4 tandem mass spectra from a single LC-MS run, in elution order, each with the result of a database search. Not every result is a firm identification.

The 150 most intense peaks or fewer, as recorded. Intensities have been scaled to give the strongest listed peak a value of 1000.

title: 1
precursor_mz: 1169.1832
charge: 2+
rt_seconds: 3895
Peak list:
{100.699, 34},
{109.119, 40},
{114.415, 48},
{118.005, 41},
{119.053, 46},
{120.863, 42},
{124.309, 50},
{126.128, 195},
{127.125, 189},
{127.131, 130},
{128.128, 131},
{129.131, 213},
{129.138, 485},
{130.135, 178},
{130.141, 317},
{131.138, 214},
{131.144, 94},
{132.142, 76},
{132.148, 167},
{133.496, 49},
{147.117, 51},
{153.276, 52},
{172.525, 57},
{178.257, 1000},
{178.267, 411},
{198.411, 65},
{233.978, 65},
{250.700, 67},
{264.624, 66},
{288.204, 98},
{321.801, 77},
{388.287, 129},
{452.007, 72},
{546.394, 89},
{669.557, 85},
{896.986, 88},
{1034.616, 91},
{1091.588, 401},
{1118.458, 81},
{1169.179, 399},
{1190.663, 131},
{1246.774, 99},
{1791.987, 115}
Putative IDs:
* K[+304.2071]ISSVQSIVPALEIANAHR: 0.30
* [+304.2071]-KISSVQSIVPALEIANAHR: 0.30
Same sequence; the site is what is uncertain.
Fragment assignments, assuming the first:
1091.588  y10
1190.663  y11
1791.987  y17
546.394  b2
1034.616  b7
1246.774  b9
1169.179  precursor++
126.128  reporter
127.125  reporter
127.131  reporter
128.128  reporter
129.131  reporter
129.138  reporter
130.135  reporter
130.141  reporter
131.138  reporter
131.144  reporter
132.142  reporter
132.148  reporter

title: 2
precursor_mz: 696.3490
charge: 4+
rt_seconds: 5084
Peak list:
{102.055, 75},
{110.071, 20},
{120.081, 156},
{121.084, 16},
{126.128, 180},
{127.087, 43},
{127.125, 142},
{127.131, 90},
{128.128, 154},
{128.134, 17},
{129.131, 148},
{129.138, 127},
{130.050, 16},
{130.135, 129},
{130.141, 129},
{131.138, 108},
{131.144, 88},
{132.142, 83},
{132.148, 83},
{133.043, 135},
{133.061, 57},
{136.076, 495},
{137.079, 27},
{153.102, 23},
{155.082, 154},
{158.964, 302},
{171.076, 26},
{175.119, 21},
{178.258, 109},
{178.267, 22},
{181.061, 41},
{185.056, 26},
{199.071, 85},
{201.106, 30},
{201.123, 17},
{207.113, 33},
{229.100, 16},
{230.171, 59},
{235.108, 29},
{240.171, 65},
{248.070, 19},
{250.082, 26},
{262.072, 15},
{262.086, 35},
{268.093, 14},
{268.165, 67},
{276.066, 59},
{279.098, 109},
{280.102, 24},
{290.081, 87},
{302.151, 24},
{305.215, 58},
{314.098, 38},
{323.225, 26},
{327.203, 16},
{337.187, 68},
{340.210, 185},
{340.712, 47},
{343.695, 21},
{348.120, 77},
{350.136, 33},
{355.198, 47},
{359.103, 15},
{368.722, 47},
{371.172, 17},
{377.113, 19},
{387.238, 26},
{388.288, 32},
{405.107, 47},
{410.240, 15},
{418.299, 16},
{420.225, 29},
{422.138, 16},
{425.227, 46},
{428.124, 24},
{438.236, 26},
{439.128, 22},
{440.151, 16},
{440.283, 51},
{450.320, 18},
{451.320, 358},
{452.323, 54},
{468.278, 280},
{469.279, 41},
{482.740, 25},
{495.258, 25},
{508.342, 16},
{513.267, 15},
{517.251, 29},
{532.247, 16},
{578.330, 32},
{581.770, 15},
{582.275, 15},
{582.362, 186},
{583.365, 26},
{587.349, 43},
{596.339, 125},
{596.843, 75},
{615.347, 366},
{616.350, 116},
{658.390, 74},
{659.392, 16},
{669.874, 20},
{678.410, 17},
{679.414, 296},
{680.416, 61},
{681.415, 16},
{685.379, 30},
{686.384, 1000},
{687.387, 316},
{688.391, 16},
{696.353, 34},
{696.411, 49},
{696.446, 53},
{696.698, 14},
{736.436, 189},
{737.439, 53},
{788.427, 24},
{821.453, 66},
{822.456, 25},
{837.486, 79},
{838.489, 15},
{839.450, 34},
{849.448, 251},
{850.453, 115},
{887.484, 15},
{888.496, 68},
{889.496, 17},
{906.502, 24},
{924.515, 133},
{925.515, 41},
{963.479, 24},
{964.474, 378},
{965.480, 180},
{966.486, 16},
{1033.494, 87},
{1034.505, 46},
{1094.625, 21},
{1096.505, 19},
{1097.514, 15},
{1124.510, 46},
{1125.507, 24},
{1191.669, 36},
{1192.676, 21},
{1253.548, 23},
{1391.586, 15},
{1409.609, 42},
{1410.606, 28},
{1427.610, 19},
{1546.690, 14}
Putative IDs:
* [+304.2071]-YFAYDC[+57.0215]ESSFP[+15.9949]GISTGPMK[+304.2071] with an M+1 precursor: 0.90
Source protein: Laminin subunit beta-1 (Lamb1, P02469) | Location: 165-183
Fragment assignments:
451.320  y1
582.362  y2
679.414  y3
340.210  y3++
736.436  y4
368.722  y4++
837.486  y5
924.515  y6
1094.625  y8
468.278  b1
615.347  b2
686.384  b3
849.448  b4
964.474  b5
1124.510  b6
1253.548  b7
1427.610  b9
410.240  y5-H2O++
906.502  y6-H2O
1409.609  b9-H2O
440.283  a1
587.349  a2
658.390  a3
821.453  a4
1096.505  a6
127.087  internal GP-CO
155.082  internal GP
171.076  internal P[+15.9949]G
201.106  internal PM-CO
201.123  internal IS
207.113  internal AY-CO
229.100  internal PM
235.108  internal AY
248.070  internal DC[+57.0215]-CO
262.086  internal C[+57.0215]E-CO
276.066  internal DC[+57.0215]
279.098  internal YD
290.081  internal C[+57.0215]E
350.136  internal AYD
359.103  internal C[+57.0215]ES-H2O
377.113  internal C[+57.0215]ES
405.107  internal DC[+57.0215]E
439.128  internal YDC[+57.0215]
102.055  immonium E
120.081  immonium F
133.043  immonium C(cam)
136.076  immonium Y
305.215  cleaved tag
126.128  reporter
127.125  reporter
127.131  reporter
128.128  reporter
128.134  reporter
129.131  reporter
129.138  reporter
130.135  reporter
130.141  reporter
131.138  reporter
131.144  reporter
132.142  reporter
132.148  reporter
121.084  immonium F 13C
137.079  immonium Y 13C
280.102  internal YD 13C
340.712  y3++ 13C
452.323  y1 13C
469.279  b1 13C
583.365  y2 13C
616.350  b2 13C
659.392  a3 13C
680.416  y3 13C
681.415  y3 13C2
687.387  b3 13C
688.391  b3 13C2
737.439  y4 13C
822.456  a4 13C
838.489  y5 13C
850.453  b4 13C
925.515  y6 13C
965.480  b5 13C
966.486  b5 13C2
1097.514  a6 13C
1125.507  b6 13C
1410.606  b9-H2O 13C

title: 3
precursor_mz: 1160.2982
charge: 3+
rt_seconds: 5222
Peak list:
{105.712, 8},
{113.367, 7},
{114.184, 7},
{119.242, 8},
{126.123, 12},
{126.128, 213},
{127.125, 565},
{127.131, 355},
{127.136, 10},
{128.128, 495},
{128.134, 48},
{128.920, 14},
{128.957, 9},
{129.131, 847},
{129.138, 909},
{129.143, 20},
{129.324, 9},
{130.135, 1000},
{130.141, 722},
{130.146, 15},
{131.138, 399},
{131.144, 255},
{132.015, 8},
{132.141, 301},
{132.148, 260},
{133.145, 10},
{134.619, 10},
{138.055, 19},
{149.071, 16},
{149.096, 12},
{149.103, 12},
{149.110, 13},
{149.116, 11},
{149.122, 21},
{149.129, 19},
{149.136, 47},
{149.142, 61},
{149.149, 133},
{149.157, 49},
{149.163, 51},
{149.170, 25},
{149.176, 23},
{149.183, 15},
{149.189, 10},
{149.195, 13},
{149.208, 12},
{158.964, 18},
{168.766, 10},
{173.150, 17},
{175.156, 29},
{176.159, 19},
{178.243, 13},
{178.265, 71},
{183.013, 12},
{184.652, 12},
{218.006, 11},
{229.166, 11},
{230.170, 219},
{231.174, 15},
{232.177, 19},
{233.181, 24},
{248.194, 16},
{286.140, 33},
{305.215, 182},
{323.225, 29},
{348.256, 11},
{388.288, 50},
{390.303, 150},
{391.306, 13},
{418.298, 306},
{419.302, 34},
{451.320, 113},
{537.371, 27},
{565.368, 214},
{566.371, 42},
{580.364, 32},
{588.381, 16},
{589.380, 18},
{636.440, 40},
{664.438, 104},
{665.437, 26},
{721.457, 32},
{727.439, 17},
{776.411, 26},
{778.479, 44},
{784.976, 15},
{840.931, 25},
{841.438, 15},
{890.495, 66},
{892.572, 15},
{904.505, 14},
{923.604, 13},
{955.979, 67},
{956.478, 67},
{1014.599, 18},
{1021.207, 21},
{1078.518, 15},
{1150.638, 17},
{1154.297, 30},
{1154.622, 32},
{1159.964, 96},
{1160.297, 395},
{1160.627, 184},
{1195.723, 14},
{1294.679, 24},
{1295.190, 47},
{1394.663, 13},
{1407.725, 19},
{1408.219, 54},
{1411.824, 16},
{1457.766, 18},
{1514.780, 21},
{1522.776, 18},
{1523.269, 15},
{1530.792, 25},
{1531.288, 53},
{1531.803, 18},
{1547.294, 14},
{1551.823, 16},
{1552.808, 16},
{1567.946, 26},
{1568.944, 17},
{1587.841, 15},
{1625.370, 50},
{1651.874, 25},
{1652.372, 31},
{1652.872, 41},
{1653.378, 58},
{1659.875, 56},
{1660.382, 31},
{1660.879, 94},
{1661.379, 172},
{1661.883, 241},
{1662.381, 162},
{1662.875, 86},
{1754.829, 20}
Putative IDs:
* [+304.2071]-IFVGGIK[+304.2071]EDTEEYNLRDYFEK[+304.2071] with an M+1 precursor: 0.99
Fragment assignments:
451.320  y1
580.364  y2
727.439  y3
890.495  y4
1551.823  y9
776.411  y9++
840.931  y10++
955.979  y12++
1407.725  y18++
1530.792  y20++
418.298  b1
565.368  b2
664.438  b3
721.457  b4
778.479  b5
1567.946  b9
390.303  a1
537.371  a2
636.440  a3
1154.297  precursor-NH3+++
1159.964  precursor+++
305.215  cleaved tag
126.123  reporter
126.128  reporter
127.125  reporter
127.131  reporter
127.136  reporter
128.128  reporter
128.134  reporter
129.131  reporter
129.138  reporter
129.143  reporter
130.135  reporter
130.141  reporter
130.146  reporter
131.138  reporter
131.144  reporter
132.141  reporter
132.148  reporter
133.145  reporter
391.306  a1 13C
419.302  b1 13C
566.371  b2 13C
665.437  b3 13C
841.438  y10++ 13C
956.478  y12++ 13C
1154.622  precursor-NH3+++ 13C
1160.297  precursor+++ 13C
1160.627  precursor+++ 13C2
1408.219  y18++ 13C
1531.288  y20++ 13C
1568.944  b9 13C

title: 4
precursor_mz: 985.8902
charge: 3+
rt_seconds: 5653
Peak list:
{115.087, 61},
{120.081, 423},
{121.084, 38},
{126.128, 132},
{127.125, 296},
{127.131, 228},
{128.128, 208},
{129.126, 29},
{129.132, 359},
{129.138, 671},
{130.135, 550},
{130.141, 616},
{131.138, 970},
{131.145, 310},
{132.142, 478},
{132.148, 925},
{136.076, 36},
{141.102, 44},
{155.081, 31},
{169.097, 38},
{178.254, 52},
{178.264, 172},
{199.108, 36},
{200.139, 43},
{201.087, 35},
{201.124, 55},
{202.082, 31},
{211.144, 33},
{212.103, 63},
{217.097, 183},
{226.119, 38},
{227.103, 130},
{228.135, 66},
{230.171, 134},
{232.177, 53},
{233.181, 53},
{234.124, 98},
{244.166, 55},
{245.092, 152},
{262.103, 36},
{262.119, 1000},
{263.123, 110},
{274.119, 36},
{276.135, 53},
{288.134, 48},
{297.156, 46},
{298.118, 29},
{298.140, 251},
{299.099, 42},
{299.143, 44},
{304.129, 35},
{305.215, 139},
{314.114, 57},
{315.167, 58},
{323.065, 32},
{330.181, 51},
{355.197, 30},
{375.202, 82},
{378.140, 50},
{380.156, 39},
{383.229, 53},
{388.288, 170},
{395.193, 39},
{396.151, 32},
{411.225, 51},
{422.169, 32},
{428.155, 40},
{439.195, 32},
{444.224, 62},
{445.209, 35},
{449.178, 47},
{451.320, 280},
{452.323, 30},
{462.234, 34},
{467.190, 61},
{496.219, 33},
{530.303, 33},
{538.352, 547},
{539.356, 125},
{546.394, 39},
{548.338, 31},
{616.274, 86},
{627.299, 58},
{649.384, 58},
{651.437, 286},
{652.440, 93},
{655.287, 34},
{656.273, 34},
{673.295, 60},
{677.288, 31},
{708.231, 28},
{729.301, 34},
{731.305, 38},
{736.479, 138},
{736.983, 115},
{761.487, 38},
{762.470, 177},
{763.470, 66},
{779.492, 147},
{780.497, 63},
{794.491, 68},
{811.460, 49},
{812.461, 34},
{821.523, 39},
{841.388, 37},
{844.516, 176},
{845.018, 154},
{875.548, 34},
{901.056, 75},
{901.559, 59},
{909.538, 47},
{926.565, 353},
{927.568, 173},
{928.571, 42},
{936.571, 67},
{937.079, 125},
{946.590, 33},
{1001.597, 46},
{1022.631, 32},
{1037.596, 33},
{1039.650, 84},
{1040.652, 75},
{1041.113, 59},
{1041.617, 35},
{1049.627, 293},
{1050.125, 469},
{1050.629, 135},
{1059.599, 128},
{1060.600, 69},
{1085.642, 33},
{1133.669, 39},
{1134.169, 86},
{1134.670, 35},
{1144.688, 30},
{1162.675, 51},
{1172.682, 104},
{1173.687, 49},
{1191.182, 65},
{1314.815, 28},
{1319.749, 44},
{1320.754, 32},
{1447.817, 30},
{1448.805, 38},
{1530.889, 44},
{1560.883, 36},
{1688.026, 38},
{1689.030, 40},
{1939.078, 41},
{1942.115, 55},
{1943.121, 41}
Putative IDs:
* FNISNGGPAPEAITDK[+304.2071]IFQISK[+304.2071]: 0.99
Source protein: Phosphoglucomutase-1 (Pgm1, Q9D0F9) | Location: 131-152
Fragment assignments:
451.320  y1
538.352  y2
651.437  y3
779.492  y4
926.565  y5
1039.650  y6
736.479  y7++
1688.026  y9
844.516  y9++
901.056  y10++
936.571  y11++
1049.627  y13++
1133.669  y15++
262.119  b2
375.202  b3
462.234  b4
761.487  y4-H2O
762.470  y4-NH3
909.538  y5-NH3
1041.113  y13-NH3++
245.092  b2-NH3
444.224  b4-H2O
445.209  b4-NH3
616.274  b6-NH3
673.295  b7-NH3
841.388  b9-NH3
234.124  a2
141.102  internal PA-CO
155.081  internal GP
169.097  internal PA
199.108  internal PE-CO
200.139  internal NI-CO
201.087  internal EA
201.124  internal IS
202.082  internal SN
212.103  internal GGP
226.119  internal GPA
227.103  internal PE
228.135  internal NI
276.135  internal FQ
297.156  internal NIS-H2O
298.140  internal APE
315.167  internal NIS
395.193  internal PAPE
411.225  internal PEAI
546.394  internal K[+304.2071]I
548.338  internal DK[+304.2071]
627.299  internal PEAITD
649.384  internal TDK[+304.2071]
821.523  internal K[+304.2071]IFQ
120.081  immonium F
305.215  cleaved tag
126.128  reporter
127.125  reporter
127.131  reporter
128.128  reporter
129.126  reporter
129.132  reporter
129.138  reporter
130.135  reporter
130.141  reporter
131.138  reporter
131.145  reporter
132.142  reporter
132.148  reporter
121.084  immonium F 13C
263.123  b2 13C
299.143  internal APE 13C
452.323  y1 13C
539.356  y2 13C
652.440  y3 13C
736.983  y7++ 13C
763.470  y4-NH3 13C
780.497  y4 13C
845.018  y9++ 13C
901.559  y10++ 13C
927.568  y5 13C
928.571  y5 13C2
937.079  y11++ 13C
1040.652  y6 13C
1041.617  y13-NH3++ 13C
1050.125  y13++ 13C
1050.629  y13++ 13C2
1134.169  y15++ 13C
1134.670  y15++ 13C2
1689.030  y9 13C

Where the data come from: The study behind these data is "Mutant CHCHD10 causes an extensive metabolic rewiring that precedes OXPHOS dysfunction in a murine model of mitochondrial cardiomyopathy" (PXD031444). The sample derives from Mus musculus. Sample conditions: material: heart. The protease used was trypsin. The instrument in this experiment was Orbitrap Fusion Lumos; ions were fragmented by HCD.